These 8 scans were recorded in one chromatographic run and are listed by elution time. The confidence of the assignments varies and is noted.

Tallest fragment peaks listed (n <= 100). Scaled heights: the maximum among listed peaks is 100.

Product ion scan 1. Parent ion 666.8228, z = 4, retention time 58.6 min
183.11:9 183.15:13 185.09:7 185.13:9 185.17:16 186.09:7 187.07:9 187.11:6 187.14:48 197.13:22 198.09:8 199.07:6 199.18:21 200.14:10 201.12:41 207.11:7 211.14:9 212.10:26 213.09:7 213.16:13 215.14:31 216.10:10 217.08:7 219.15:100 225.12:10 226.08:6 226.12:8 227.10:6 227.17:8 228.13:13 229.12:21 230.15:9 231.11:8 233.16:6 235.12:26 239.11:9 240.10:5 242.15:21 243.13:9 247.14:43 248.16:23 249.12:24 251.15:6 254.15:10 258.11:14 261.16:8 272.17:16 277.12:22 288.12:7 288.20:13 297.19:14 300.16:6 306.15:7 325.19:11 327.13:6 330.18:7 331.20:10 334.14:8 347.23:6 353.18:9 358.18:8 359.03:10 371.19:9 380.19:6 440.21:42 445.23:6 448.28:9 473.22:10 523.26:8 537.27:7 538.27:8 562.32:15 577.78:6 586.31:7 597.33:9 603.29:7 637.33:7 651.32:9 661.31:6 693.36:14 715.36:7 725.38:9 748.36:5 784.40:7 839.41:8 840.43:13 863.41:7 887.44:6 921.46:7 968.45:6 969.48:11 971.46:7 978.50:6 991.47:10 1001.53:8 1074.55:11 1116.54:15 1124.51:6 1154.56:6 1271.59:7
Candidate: FVMP(ox)GGIDPHTHLEFEFMNTVTK selected as M+1 (45%) or FVM(ox)PGGIDPHTHLEFEFMNTVTK selected as M+1 (40%) or FVMPGGIDPH(ox)THLEFEFMNTVTK selected as M+1 (10%)
The peaks do not settle the modification site.
Precursor neutral mass: 2663.262 Da (M+1 peak)
Peak labels, assuming the first: {"a2": 219.15, "int. GGI": 228.13, "y2-18": 230.15, "b2": 247.14, "y2": 248.16, "y3": 347.23, "int. HLE": 380.19, "y4": 448.28, "b4-18": 473.22, "y5": 562.32, "int. PHTHL": 586.31, "y6": 693.36, "int. PHTHLE": 715.36, "y12^2": 748.36, "y22^3": 839.41, "y7": 840.43, "y8": 969.48, "y9": 1116.54}

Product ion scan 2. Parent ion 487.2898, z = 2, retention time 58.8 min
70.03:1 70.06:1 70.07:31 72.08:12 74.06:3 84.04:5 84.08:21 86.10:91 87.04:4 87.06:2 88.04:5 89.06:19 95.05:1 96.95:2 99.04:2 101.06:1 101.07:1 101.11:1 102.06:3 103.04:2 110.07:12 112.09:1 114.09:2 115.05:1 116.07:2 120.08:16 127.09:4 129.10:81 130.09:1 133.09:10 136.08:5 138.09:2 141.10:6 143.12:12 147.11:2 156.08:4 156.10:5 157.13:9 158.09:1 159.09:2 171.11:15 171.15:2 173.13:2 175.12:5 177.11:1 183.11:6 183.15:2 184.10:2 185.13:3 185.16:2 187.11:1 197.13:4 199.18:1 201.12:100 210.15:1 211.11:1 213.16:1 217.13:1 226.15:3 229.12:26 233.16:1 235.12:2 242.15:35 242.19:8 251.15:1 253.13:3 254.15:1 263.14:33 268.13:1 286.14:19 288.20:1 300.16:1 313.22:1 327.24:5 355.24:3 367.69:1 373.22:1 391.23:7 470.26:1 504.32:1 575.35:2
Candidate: DLGLAIKPF (99%)
Theoretical neutral mass: 972.5644 Da | Precursor neutral mass: 972.565 Da
Peak labels: {"immonium P": 70.07, "immonium K-17": 84.08, "immonium L/I": 86.10, "a1": 88.04, "immonium K": 101.11, "immonium F": 120.08, "int. LG-28": 143.12, "int. LA-28": 157.13, "int. LG": 171.11, "int. LA": 185.13, "a2": 201.12, "b2-18": 211.11, "int. KP": 226.15, "b2": 229.12, "int. GLA": 242.15, "int. IK": 242.19, "y2": 263.14, "b3-18": 268.13, "b3": 286.14, "int. AIK": 313.22, "int. LGLA": 355.24, "y3-18": 373.22, "y3": 391.23, "b5": 470.26, "y4": 504.32, "y5": 575.35}

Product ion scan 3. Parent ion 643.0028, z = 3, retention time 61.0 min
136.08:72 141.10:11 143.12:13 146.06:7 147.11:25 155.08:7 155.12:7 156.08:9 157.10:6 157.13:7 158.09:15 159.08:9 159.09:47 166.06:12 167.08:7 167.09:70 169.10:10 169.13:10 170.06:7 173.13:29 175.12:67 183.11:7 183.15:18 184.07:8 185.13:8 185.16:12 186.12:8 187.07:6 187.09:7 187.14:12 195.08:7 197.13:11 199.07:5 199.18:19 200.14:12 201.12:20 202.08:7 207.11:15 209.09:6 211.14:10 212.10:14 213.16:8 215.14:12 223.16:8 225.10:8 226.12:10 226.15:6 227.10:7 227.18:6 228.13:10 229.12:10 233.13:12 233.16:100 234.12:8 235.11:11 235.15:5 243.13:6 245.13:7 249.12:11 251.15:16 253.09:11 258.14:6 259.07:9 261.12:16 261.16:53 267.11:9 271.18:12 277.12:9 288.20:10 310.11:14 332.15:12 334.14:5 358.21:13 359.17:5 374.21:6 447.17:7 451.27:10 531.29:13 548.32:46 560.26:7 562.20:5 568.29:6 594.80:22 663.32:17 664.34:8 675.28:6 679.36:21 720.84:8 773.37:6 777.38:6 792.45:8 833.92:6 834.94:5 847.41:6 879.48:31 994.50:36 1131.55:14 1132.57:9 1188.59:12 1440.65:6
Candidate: LFLLDHH(cam)DSIMPYLR (85%)
Theoretical neutral mass: 1925.9822 Da | Precursor neutral mass: 1925.987 Da
Peak labels: {"immonium Y": 136.08, "y1-17": 158.09, "int. SI-28": 173.13, "y1": 175.12, "int. SI-18": 183.11, "int. LL-28": 199.18, "int. SI": 201.12, "int. DH-28": 225.10, "int. LL": 227.18, "int. LD": 229.12, "int. PY-28": 233.13, "a2": 233.16, "int. DH": 253.09, "int. PY": 261.12, "b2": 261.16, "y2-17": 271.18, "y2": 288.20, "int. H(cam)D": 310.11, "int. HH(cam)": 332.15, "int. PYL": 374.21, "int. DHH(cam)": 447.17, "y3": 451.27, "y4-17": 531.29, "y4": 548.32, "int. LDHH(cam)": 560.26, "int. DHH(cam)D": 562.20, "b9^2": 568.29, "y9^2": 594.80, "y10^2": 663.32, "y5": 679.36, "y11^2": 720.84, "y12^2": 777.38, "y6": 792.45, "y13^2": 833.92, "y7": 879.48, "y8": 994.50, "y9": 1188.59, "y11": 1440.65}

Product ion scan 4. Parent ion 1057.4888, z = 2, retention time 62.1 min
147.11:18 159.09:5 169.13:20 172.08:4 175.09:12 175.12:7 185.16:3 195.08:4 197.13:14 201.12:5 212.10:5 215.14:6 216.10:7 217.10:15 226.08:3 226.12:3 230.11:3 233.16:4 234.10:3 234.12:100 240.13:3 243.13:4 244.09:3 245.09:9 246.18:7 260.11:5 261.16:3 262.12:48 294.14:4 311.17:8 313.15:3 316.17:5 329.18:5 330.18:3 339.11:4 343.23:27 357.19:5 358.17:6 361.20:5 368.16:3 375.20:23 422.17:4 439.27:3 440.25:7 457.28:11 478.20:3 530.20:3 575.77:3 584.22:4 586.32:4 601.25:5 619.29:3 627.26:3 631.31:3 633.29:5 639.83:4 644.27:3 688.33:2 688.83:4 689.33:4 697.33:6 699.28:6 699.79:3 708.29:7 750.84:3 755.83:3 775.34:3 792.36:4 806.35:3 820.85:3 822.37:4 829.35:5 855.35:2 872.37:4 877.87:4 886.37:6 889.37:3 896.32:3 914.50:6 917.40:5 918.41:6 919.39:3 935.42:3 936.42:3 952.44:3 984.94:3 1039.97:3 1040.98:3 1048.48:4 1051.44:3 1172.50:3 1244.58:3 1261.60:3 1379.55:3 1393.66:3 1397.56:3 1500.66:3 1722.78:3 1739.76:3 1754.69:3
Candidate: NFLSGSDDNVISQIENPVK with a calcium ion in place of two protons (+37.947 Da) (unlocalised) (90%)
Precursor neutral mass: 2112.963 Da
Peak labels: {"y1": 147.11, "int. PV-28": 169.13, "int. PV": 197.13, "int. LS": 201.12, "int. NP": 212.10, "int. IE-28": 215.14, "int. SQ": 216.10, "int. EN-18": 226.08, "int. FL-28": 233.16, "a2": 234.12, "int. IE": 243.13, "int. EN": 244.09, "b2-17": 245.09, "y2": 246.18, "int. FL": 261.16, "b2": 262.12, "int. NPV": 311.17, "int. ISQ": 329.18, "y3": 343.23, "b3-18": 357.19, "b3-17": 358.17, "b3": 375.20, "y4-18": 439.27, "y4-17": 440.25, "y4": 457.28, "y5": 586.32, "y12-18^2": 688.33, "y12-17^2": 688.83, "y12-17^2 M+1": 689.33, "y12^2": 697.33, "y8": 914.50, "parent-18^2": 1048.48, "y12": 1393.66, "b13-18": 1397.56, "y16": 1739.76}

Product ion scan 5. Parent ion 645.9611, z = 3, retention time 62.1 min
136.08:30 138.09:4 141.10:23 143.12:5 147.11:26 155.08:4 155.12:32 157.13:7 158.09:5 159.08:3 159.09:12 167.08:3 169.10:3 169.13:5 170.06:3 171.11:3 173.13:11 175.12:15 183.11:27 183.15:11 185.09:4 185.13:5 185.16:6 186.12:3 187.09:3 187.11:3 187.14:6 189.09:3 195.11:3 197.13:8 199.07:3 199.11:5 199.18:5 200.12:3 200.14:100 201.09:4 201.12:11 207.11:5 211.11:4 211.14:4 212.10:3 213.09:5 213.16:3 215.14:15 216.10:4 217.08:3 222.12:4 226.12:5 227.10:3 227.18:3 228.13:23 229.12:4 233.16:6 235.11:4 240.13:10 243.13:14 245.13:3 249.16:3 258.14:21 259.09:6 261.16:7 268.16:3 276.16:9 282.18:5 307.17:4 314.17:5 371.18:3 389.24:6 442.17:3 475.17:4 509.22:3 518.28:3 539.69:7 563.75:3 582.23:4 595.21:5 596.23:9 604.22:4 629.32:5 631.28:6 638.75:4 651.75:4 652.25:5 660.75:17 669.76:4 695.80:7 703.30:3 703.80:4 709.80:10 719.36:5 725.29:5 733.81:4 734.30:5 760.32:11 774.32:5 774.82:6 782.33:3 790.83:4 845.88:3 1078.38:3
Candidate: NILEAAFNTNYEEIEK and a calcium ion in place of two protons (+37.947 Da), position not fixed by the fragments (40%)
Precursor neutral mass: 1934.861 Da
Peak labels: {"immonium Y": 136.08, "y1": 147.11, "a2": 200.14, "b2-17": 211.11, "b2": 228.13, "y2-18": 258.14, "y2": 276.16, "int. LEA": 314.17, "y3": 389.24, "y4": 518.28, "y12-17^2": 725.29, "y12^2": 733.81, "y14-18^2": 845.88}

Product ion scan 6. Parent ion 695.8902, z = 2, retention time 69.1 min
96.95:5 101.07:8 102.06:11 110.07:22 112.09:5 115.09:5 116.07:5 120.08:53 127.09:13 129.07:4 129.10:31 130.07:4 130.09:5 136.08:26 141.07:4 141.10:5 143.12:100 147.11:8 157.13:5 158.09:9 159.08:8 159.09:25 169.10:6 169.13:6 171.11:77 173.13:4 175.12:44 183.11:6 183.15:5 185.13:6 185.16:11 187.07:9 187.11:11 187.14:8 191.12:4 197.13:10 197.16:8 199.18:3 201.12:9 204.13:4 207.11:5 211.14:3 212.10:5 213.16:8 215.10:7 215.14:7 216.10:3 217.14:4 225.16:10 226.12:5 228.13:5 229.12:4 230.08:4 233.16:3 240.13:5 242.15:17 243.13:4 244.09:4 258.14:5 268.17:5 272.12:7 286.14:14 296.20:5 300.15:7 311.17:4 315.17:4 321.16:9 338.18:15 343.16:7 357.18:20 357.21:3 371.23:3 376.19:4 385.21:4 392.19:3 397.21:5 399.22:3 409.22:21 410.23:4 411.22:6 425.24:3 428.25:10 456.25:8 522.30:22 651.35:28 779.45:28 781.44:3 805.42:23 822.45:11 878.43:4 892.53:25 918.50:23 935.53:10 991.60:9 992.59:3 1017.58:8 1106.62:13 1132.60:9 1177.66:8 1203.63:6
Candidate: GLADVIK(carb)ELAYR (90%)
Theoretical neutral mass: 1389.7616 Da | Precursor neutral mass: 1389.766 Da
Peak labels: {"immonium E": 102.06, "immonium R-17": 112.09, "immonium Y": 136.08, "a2": 143.12, "int. LA-28": 157.13, "y1-17": 158.09, "int. AD-28": 159.08, "b2": 171.11, "y1": 175.12, "int. LA": 185.13, "int. VI-28": 185.16, "int. AD": 187.07, "int. DV-28": 187.11, "int. VI": 213.16, "int. DV": 215.10, "int. EL-28": 215.14, "b3": 242.15, "int. EL": 243.13, "int. ADV": 286.14, "int. LAD": 300.15, "y2-17": 321.16, "y2": 338.18, "b4": 357.18, "y3-17": 392.19, "int. LADV": 399.22, "y3": 409.22, "a5": 428.25, "b5": 456.25, "y4": 522.30, "y5": 651.35, "y6-17": 805.42, "y6": 822.45, "y7-17": 918.50, "y7": 935.53, "y8-17": 1017.58, "y9-17": 1132.60, "y10-17": 1203.63}

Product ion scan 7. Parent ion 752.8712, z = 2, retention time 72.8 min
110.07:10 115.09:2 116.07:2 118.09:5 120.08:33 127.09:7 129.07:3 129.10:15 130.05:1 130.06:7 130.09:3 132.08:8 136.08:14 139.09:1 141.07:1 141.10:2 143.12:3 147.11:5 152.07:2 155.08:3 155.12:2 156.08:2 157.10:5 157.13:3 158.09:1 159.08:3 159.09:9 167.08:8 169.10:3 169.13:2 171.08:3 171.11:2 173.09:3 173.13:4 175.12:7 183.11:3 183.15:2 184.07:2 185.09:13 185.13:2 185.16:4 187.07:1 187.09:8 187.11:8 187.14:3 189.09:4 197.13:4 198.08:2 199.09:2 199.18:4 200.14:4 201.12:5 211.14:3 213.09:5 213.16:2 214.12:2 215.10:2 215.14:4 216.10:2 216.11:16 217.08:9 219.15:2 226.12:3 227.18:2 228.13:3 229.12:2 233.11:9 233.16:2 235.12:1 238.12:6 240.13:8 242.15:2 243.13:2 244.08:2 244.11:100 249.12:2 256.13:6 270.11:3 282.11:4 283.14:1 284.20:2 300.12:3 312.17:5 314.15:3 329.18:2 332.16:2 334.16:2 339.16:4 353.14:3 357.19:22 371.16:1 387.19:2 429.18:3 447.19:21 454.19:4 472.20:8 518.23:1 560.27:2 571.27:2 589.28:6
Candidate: GWLLPSFDPSATDV (50%)
Precursor neutral mass: 1503.728 Da
Peak labels: {"y1": 118.09, "immonium F": 120.08, "immonium W": 159.09, "y2-18": 215.10, "a2": 216.11, "y2": 233.11, "int. PSA-18": 238.12, "b2": 244.11, "int. PSA": 256.13, "int. DPS-18": 282.11, "int. DPS": 300.12, "int. PSF-18": 314.15, "int. PSF": 332.16, "y3": 334.16, "b3": 357.19, "int. DPSA": 371.16, "y4-18": 387.19, "int. PSFD": 447.19, "int. PSATD": 472.20, "y6-18": 571.27, "y6": 589.28}

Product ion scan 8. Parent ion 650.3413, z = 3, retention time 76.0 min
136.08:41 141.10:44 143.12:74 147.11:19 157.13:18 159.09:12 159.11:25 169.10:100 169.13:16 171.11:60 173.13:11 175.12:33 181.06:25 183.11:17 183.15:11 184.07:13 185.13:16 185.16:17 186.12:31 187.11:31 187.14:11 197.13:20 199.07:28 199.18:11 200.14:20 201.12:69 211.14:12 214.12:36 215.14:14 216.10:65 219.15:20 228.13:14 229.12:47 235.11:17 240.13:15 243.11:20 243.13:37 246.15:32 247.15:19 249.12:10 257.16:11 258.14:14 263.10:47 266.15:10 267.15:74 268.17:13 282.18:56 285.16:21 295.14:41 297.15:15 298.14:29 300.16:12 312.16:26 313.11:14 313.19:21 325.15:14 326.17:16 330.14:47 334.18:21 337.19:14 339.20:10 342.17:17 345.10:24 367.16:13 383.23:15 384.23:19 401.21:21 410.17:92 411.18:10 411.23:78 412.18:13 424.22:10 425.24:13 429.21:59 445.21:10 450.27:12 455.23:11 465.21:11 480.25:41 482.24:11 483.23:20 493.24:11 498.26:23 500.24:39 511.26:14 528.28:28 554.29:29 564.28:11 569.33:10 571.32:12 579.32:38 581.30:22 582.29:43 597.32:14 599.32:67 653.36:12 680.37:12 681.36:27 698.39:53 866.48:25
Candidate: AVSQNVVPALESVFFDLN (90%)
Theoretical neutral mass: 1947.9942 Da | Precursor neutral mass: 1948.002 Da
Peak labels: {"a2": 143.12, "b2": 171.11, "y2-18": 228.13, "y2-17": 229.12, "b3-18": 240.13, "y2": 246.15, "b3": 258.14, "int. VPA": 268.17, "int. PAL": 282.18, "int. NVV": 313.19, "int. SQN": 330.14, "int. SVF": 334.18, "int. FFD": 410.17, "int. PALE": 411.23, "int. VSQN": 429.21, "b5-18": 482.24, "b5-17": 483.23, "int. PALES": 498.26, "b5": 500.24, "a6": 571.32, "b6-18": 581.30, "b6-17": 582.29, "int. PALESV": 597.32, "b6": 599.32, "b7-18": 680.37, "b7-17": 681.36, "b7": 698.39, "b9": 866.48}

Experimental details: Protein cleavage by trypsin. Fragmentation | HCD.